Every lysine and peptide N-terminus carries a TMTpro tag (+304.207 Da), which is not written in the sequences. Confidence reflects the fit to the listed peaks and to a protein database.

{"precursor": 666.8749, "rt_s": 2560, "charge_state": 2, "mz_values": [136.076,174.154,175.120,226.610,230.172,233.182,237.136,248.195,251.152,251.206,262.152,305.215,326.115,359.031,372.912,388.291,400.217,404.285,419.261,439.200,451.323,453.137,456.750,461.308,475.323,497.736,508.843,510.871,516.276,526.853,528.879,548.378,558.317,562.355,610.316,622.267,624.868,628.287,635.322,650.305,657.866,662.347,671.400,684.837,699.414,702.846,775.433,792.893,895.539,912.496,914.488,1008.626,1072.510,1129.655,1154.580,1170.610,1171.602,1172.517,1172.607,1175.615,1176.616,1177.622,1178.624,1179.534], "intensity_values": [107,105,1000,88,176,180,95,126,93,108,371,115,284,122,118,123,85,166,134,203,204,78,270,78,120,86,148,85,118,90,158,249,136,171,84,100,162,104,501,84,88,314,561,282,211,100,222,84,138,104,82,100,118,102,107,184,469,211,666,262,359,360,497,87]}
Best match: NQDIHVFR (confidence 95%)
Theoretical neutral mass: 1331.7271 Da; Share of listed intensity explained: 24%; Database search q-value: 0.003; Source protein: Probable phospholipid-transporting ATPase IIA (Atp9a, O70228); Protein positions: 697-704; Organism: Mus musculus; Measured neutral mass: 1331.735 Da; Residues whose order the peaks leave open: Q2-D3, V6-F7
Ions assigned: 175.120 -> y1; 305.215 -> whole tag; 419.261 -> b1; 456.750 -> b5(2+); 558.317 -> y4; 657.866 -> parent-H2O(2+); 662.347 -> b3; 671.400 -> y5; 775.433 -> b4; 912.496 -> b5; 914.488 -> y7

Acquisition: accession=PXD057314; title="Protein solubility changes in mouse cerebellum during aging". The material is from Mus musculus. Experimental condition: run type: fraction series; material: cerebellum; fraction: 64. Cleavage enzyme: trypsin. Mass spectrometer: Orbitrap Exploris 480. Fragmentation method: HCD.